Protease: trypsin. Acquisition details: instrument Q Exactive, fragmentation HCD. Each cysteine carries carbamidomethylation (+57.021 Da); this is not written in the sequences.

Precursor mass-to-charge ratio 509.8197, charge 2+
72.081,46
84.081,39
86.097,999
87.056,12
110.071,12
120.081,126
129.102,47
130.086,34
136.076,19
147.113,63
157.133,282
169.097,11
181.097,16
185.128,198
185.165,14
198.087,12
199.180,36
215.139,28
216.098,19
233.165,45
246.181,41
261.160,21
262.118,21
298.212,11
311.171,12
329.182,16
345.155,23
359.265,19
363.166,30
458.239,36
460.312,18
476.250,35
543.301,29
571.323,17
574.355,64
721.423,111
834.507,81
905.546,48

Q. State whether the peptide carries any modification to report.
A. No reportable modification.

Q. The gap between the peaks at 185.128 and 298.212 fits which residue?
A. It works out to 113.084, which fits leucine or isoleucine (L/I) (residue mass 113.084).

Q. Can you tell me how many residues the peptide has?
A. Residue count: 9.

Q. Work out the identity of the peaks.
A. [(147.113, "y1 +K"), (246.181, "y2 +V"), (359.265, "y3 +I"), (460.312, "y4 +T"), (574.355, "y5 +N"), (721.423, "y6 +F"), (834.507, "y7 +L"), (905.546, "y8 +A"), (185.128, "b2 +LA"), (298.212, "b3 +L"), (129.102, "y1-H2O"), (130.086, "y1-NH3"), (157.133, "a2"), (198.087, "NT-H2O internal"), (215.139, "TI internal"), (216.098, "NT internal"), (233.165, "LF-CO internal"), (261.160, "LF internal"), (262.118, "FN internal"), (311.171, "NTI-H2O internal"), (329.182, "NTI internal"), (345.155, "FNT-H2O internal"), (363.166, "FNT internal"), (476.250, "LFNT internal"), (72.081, "imm V"), (84.081, "imm K-NH3"), (86.097, "imm L/I"), (87.056, "imm N"), (120.081, "imm F")]

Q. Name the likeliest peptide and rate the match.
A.
- LALFNTIVK - secure